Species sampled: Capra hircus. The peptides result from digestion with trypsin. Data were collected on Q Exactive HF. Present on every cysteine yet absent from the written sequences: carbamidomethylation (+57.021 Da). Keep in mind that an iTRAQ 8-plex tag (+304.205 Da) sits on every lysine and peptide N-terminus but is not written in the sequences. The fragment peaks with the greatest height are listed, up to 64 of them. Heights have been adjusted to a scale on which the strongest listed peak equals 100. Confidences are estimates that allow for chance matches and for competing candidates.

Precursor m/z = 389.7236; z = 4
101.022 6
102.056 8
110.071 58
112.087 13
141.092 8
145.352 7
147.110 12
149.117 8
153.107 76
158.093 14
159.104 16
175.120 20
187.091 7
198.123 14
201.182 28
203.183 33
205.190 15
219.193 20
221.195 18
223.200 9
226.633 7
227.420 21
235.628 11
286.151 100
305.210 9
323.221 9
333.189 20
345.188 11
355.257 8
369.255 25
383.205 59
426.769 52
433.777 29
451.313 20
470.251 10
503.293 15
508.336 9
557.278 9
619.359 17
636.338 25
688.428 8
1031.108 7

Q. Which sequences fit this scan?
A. KDFSHTGR (prob. 99%)

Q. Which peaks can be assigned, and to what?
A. Imm-H at 110.07, Imm-R-NH3 at 112.09, y1-NH3 at 158.09, y1 at 175.12, y4^2 at 235.63, y3 at 333.19, b1^2 at 369.26, b2^2 at 426.77, y4 at 470.25, y5 at 557.28